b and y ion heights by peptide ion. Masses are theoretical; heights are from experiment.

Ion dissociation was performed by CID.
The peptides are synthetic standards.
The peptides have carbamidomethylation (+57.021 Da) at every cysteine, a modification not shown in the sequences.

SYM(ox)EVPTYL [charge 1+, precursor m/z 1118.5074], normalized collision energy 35
987.413/100(b8) 868.412/2(y7) 824.349/6(b7) 723.302/2(b6) 626.249/39(b5) 592.334/4(y5)
527.181/7(b4) 493.266/86(y4)

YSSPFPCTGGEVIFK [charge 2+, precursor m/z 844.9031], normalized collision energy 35
1542.693/3(b14) 1438.703/2(y13) 1395.625/7(b13) 1351.672/12(y12) 1282.541/4(b12) 1254.619/6(y11)
1183.472/2(b11) 1107.550/100(y10) 1010.498/5(y9) 940.387/2(b8) 850.467/7(y8) 763.371/3(y14 2+)
749.419/10(y7) 719.855/84(y13 2+) 692.398/2(y6) 676.339/55(y12 2+) 627.813/12(y11 2+) 582.256/9(b5)
554.279/61(y10 2+) 506.334/4(y4) 407.265/4(y3) 294.181/4(y2)

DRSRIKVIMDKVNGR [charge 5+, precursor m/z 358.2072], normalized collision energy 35
688.374/3(y6) 607.837/6(b10 2+) 573.347/3(y5) 550.324/2(b9 2+) 516.287/2(y9 2+) 484.804/5(b8 2+)
481.282/2(b12 3+) 466.753/11(y8 2+) 448.259/4(b11 3+) 445.252/10(y4) 428.262/13(b7 2+) 424.920/2(y11 3+)
410.211/57(y7 2+) 405.561/4(b10 3+) 378.727/20(b6 2+) 367.218/1(b9 3+) 346.183/14(y3) 344.690/22(y6 2+)
323.538/18(b8 3+) 314.680/100(b5 2+) 311.504/5(y8 3+) 287.177/10(y5 2+) 285.843/8(b7 3+) 273.810/2(y7 3+)
258.138/4(b4 2+) 232.140/3(y2) 230.129/1(y6 3+) 223.130/1(y4 2+) 175.119/2(y1)

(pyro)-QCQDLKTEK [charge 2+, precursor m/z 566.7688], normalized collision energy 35
986.425/20(b8) 861.468/9(y7) 857.382/10(b7) 756.334/1(b6) 733.409/42(y6) 628.240/15(b5)
618.382/61(y5) 515.155/100(b4) 511.253/6(y8 2+) 505.298/47(y4) 493.716/2(b8 2+) 431.237/7(y7 2+)
400.129/21(b3) 378.671/9(b6 2+) 377.203/52(y3) 309.695/4(y5 2+) 276.155/6(y2) 272.070/19(b2)

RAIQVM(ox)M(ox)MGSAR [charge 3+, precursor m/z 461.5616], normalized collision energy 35
914.389/2(y8) 862.427/5(b7) 815.321/16(y7) 715.392/13(b6) 668.285/58(y6) 613.788/3(y11 2+)
604.783/5(b11 2+) 578.270/2(y10 2+) 569.264/24(b10 2+) 568.357/46(b5) 525.748/14(b9 2+) 521.250/44(y5)
497.238/43(b8 2+) 469.288/29(b4) 431.717/80(b7 2+) 408.164/58(y7 2+) 390.210/100(y4) 358.200/52(b6 2+)
341.230/12(b3) 334.646/23(y6 2+) 333.188/21(y3) 284.682/10(b5 2+) 261.129/5(y5 2+) 246.156/4(y2)
235.148/11(b4 2+) 228.146/2(b2) 175.119/5(y1) 171.118/2(b3 2+)

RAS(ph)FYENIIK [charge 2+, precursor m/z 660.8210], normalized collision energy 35
1174.529/59(b9) 1164.534/5(y9) 1093.497/64(y8) 1061.445/100(b8) 948.361/54(b7) 926.498/84(y7)
834.318/29(b6) 779.430/30(y6) 705.276/20(b5) 616.366/70(y5) 587.768/14(b9 2+) 582.770/8(y9 2+)
547.252/10(y8 2+) 542.212/21(b4) 531.226/34(b8 2+) 487.324/87(y4) 474.684/11(b7 2+) 463.753/2(y7 2+)
417.663/9(b6 2+) 395.144/5(b3) 390.219/1(y6 2+) 373.281/44(y3) 353.141/8(b5 2+) 308.687/8(y5 2+)
260.197/55(y2) 228.146/67(b2)

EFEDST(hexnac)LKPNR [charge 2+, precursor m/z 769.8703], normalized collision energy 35
1364.622/2(b10) 1262.622/5(y9) 1153.526/2(b8) 1133.580/9(y8) 1025.431/1(b7) 1018.553/39(y7)
931.521/12(y6) 912.347/2(b6) 705.349/24(y10 2+) 631.815/9(y9 2+) 627.394/13(y5) 608.220/4(b5)
577.267/2(b8 2+) 567.293/23(y8 2+) 521.188/19(b4) 514.310/43(y4) 509.780/13(y7 2+) 466.264/29(y6 2+)
406.161/4(b3) 386.215/100(y3) 314.200/2(y5 2+) 277.118/2(b2)

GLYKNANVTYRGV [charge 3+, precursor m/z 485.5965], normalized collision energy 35
860.462/11(b8) 761.394/31(b7) 694.388/11(y6) 669.352/6(b12 2+) 647.351/4(b6) 642.838/58(y11 2+)
640.841/5(b11 2+) 595.320/100(y5) 576.314/1(b5) 562.790/1(b10 2+) 561.307/7(y10 2+) 494.272/67(y4)
462.271/2(b4) 440.238/2(y8 2+) 430.735/78(b8 2+) 404.719/3(y7 2+) 381.201/17(b7 2+) 347.698/12(y6 2+)
334.176/3(b3) 331.209/6(y3) 298.164/26(y5 2+) 247.640/1(y4 2+) 171.113/8(b2)

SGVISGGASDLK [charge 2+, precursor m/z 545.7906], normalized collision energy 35
946.520/1(y10) 944.468/6(b11) 847.452/60(y9) 831.384/10(b10) 734.368/100(y8) 716.357/7(b9)
647.336/54(y7) 629.325/6(b8) 590.314/15(y6) 533.293/3(y5) 502.275/2(y11 2+) 501.267/7(b6)
473.764/9(y10 2+) 462.256/7(y4) 444.245/24(b5) 424.230/7(y9 2+) 375.224/5(y3) 357.213/26(b4)
260.197/8(y2) 244.129/36(b3)

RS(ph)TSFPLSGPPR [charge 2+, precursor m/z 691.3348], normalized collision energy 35
1225.561/3(y11) 1207.551/7(b11) 1110.498/3(b10) 1058.563/23(y10) 1013.445/5(b9) 957.515/13(y9)
956.424/3(b8) 870.483/27(y8) 869.392/12(b7) 756.308/4(b6) 723.415/82(y7) 659.255/100(b5)
626.362/12(y6) 613.284/19(y11 2+) 604.279/8(b11 2+) 555.753/9(b10 2+) 529.785/5(y10 2+) 513.278/25(y5)
512.186/4(b4) 507.226/7(b9 2+) 479.261/2(y9 2+) 478.716/2(b8 2+) 435.745/2(y8 2+) 426.246/22(y4)
425.154/2(b3) 378.657/3(b6 2+) 369.224/10(y3) 362.211/3(y7 2+) 324.107/16(b2) 313.685/1(y6 2+)
272.172/4(y2)

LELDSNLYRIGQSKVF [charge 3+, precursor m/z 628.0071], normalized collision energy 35
884.965/9(y15 2+) 858.968/6(b15 2+) 820.444/100(y14 2+) 809.433/2(b14 2+) 778.446/1(y7) 763.902/10(y13 2+)
706.388/9(y12 2+) 665.362/2(y6) 662.872/2(y11 2+) 609.330/6(b10 2+) 608.340/1(y5) 605.851/1(y10 2+)
552.788/2(b9 2+) 549.309/3(y9 2+) 467.777/1(y8 2+) 243.134/7(b2)